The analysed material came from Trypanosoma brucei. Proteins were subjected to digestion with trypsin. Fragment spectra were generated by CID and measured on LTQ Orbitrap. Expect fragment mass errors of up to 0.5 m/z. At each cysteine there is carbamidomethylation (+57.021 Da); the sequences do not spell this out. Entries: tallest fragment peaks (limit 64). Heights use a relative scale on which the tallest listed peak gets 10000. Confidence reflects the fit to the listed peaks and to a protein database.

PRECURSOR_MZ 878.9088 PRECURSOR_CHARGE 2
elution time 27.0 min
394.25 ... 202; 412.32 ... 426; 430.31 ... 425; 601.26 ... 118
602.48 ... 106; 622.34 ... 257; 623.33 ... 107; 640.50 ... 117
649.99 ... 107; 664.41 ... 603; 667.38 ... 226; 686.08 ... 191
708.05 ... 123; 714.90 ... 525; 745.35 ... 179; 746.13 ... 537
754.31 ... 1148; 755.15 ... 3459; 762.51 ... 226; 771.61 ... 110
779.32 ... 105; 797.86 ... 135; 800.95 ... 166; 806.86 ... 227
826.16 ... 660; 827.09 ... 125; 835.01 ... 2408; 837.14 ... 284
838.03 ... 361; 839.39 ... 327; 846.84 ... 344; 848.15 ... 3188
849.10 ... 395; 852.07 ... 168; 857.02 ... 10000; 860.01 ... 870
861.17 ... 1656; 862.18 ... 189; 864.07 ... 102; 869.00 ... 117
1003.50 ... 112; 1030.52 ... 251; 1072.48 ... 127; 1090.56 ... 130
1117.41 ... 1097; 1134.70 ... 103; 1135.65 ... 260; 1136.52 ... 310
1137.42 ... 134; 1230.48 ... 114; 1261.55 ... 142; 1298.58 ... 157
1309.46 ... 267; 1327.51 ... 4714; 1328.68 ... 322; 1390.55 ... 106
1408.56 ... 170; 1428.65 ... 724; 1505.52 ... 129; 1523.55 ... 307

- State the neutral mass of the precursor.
  Subtract 1.00728 from the m/z and multiply the result by 2: 1755.803 Da.

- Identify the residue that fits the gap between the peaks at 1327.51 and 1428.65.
  Spacing 101.14 -> threonine (T), residue mass 101.05.

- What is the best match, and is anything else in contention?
    GSALTPISM[Oxidation]ESGNFDSK (99%)

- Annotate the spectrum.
  412.32 [b5-H2O], 430.31 [b5], 622.34 [b7-H2O], 623.33 [b7-H2O isotope], 664.41 [y12++], 667.38 [y6], 714.90 [y13++], 754.31 [y7], 806.86 [y15++], 1030.52 [y9], 1117.41 [y10], 1261.55 [b13], 1309.46 [y12-H2O], 1327.51 [y12], 1328.68 [y12 isotope], 1428.65 [y13], 1523.55 [b15]

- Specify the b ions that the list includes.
  b5, b13 and b15.